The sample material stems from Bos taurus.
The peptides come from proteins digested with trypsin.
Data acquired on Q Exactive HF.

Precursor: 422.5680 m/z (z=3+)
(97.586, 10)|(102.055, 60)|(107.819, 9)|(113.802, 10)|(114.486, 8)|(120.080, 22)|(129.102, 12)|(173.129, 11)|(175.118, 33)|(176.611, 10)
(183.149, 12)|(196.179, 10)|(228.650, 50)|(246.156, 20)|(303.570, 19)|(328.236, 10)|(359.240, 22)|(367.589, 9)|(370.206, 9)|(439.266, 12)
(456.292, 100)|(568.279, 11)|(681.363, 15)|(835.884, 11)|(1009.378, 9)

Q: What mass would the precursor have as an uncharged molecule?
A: It comes to 1264.682 Da, via (m/z − 1.00728) × 3.

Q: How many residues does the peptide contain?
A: It has 10 residues.

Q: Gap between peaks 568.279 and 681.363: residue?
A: Gap: 113.084 | Match: leucine or isoleucine (L/I) | Residue mass: 113.084

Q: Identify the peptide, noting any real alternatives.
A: KYFELEPLAR
ID confidence: almost certain

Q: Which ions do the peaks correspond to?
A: 175.118 y1; 246.156 y2; 359.240 y3; 456.292 y4; 228.650 y4(2+); 568.279 b4; 681.363 b5; 439.266 y4-NH3; 102.055 immonium E; 120.080 immonium F

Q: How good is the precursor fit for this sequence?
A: Theory gives m/z 422.5678; the error is then +0.5 ppm.